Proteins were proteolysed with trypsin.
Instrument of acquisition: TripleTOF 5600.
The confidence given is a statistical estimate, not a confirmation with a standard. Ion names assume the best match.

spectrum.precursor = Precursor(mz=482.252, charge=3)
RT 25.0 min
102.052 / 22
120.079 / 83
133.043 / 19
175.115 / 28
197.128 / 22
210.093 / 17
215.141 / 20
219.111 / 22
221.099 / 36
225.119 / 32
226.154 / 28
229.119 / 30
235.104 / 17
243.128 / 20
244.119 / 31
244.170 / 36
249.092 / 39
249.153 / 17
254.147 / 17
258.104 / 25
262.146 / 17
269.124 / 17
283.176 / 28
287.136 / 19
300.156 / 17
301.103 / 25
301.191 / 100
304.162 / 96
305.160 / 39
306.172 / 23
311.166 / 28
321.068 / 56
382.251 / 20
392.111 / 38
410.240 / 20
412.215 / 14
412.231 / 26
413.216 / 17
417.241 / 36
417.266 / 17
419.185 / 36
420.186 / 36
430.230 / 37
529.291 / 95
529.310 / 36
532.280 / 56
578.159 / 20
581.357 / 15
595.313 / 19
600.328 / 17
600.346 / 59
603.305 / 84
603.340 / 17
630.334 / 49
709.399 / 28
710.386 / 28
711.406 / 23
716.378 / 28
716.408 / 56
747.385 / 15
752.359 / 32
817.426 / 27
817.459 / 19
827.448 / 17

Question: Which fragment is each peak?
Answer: 175.12 y1 +R; 304.16 y2 +E; 419.19 y3 +D; 210.09 y3^2; 603.31 y5 +LA; 716.41 y6 +L; 817.43 y7 +T; 243.13 b2 +LE; 287.14 y2-NH3; 225.12 b2-H2O; 413.22 b7-NH3^2; 215.14 a2; 300.16 int(LAD); 102.05 imm(E); 305.16 y2 iso1

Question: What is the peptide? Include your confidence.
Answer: LEDRNTLLADER [near certain, 99%]

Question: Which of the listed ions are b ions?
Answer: b2.

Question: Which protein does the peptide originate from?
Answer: Janus kinase and microtubule-interacting protein 1 (Jakmip1, Q8BVL9), residues 304 to 315.

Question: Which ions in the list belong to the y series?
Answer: y1, y2, y3, y5, y6 and y7.

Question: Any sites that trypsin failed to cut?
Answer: 1, after R4.